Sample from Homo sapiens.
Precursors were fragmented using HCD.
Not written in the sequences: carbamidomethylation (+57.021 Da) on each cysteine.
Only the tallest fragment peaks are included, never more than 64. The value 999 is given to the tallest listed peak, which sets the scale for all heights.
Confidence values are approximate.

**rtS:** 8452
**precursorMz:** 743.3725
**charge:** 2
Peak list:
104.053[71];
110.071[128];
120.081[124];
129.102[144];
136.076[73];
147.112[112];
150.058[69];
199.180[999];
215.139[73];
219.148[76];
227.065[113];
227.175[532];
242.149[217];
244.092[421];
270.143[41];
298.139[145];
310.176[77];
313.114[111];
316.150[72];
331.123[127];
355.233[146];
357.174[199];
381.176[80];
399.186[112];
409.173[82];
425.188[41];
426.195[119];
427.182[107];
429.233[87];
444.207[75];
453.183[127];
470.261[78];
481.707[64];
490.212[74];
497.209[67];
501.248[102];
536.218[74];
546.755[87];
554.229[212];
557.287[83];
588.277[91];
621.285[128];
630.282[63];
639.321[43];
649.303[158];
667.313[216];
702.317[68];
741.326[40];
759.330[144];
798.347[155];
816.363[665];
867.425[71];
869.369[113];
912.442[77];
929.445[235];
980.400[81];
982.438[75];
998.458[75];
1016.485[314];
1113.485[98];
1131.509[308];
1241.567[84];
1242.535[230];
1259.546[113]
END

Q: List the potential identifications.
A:
#1 LLQDSLGGNSHTLM, 99%

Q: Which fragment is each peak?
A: 104.053 = Imm-M; 110.071 = Imm-H; 150.058 = y1; 199.180 = a2; 215.139 = int. TL; 227.175 = b2; 242.149 = int. LQ; 244.092 = int. QD; 298.139 = int. DSL-H2O; 313.114 = int. QDS-H2O; 316.150 = int. DSL; 331.123 = int. QDS; 355.233 = b3; 357.174 = int. LQD; 444.207 = int. LQDS; 470.261 = b4; 501.248 = y4; 557.287 = b5; 588.277 = y5; 621.285 = y12-H2O++; 630.282 = y12++; 702.317 = y6; 741.326 = y7-H2O; 798.347 = y8-H2O; 816.363 = y8; 929.445 = y9; 998.458 = y10-H2O; 1016.485 = y10; 1113.485 = y11-H2O; 1131.509 = y11; 1241.567 = y12-H2O; 1242.535 = y12-NH3; 1259.546 = y12

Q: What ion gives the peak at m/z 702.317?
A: m/z 702.317 is assigned as y6, that is, the last 6 residues (NSHTLM), charge 1+.